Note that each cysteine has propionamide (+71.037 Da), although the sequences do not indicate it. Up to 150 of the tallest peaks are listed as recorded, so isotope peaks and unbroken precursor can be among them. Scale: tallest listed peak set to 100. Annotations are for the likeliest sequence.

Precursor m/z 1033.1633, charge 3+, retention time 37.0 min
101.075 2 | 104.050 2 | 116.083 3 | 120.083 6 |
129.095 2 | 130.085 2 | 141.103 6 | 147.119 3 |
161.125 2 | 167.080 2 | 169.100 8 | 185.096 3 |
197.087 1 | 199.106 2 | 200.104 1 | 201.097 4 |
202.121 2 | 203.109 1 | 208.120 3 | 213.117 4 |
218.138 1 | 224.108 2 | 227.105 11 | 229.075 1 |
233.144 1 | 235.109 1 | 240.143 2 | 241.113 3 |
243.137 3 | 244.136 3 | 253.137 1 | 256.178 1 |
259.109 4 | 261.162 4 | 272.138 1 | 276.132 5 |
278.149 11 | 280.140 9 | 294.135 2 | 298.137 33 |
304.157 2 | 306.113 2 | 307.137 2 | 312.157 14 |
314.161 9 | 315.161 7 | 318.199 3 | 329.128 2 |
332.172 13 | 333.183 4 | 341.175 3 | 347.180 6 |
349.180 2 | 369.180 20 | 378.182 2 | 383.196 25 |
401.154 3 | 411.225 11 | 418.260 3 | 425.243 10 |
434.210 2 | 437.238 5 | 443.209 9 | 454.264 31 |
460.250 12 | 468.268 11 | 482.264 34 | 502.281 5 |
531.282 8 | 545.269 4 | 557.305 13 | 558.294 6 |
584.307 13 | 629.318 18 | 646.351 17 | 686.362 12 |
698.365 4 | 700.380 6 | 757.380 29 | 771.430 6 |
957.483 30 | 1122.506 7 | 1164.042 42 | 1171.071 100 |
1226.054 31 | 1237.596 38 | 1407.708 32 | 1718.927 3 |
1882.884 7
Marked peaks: no assignments
Leading candidate: not identified
Measured neutral mass: 3096.468 Da

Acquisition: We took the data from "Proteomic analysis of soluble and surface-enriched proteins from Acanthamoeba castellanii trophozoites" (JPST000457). The sample: organism: Acanthamoeba castellanii; material: trophozoite cells; method: SDS-PAGE gel bands, nanoESI LC-MS/MS. The peptides result from digestion with trypsin.